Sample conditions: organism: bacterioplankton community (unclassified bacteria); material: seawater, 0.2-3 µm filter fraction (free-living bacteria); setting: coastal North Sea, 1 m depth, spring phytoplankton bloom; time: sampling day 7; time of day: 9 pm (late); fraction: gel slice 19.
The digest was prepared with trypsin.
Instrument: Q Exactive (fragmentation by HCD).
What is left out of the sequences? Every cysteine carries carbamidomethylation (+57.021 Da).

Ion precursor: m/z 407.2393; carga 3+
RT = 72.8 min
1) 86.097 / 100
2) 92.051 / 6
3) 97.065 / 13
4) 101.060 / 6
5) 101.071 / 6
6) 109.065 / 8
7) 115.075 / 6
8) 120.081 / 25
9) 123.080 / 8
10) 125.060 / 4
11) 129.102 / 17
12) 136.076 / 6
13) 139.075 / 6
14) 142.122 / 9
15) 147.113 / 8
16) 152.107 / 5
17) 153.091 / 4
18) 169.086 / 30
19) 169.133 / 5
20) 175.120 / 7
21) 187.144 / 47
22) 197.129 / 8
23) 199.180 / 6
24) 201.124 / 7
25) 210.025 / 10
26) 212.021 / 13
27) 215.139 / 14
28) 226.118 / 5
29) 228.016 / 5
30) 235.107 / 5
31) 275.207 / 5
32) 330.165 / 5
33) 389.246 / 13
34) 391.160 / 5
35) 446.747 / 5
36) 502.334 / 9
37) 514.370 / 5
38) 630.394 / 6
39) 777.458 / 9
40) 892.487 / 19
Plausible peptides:
1) LTLDFQLNKK - very strong, 99%
Modifications: none | Formula: C56H94N14O16 | Explained intensity: 63% | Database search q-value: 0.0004 | Measured neutral mass: 1218.696 Da
Annotated peaks: y1 (147.113); y2 (275.207); y3 (389.246); y4 (502.334); y5 (630.394); y6 (777.458); y7 (892.487); y7^2+ (446.747); b2 (215.139); y1-H2O (129.102); b2-H2O (197.129); a2 (187.144); int. TLD (330.165); int. DFQ (391.160); L/I immonium (86.097); Q immonium (101.071); F immonium (120.081)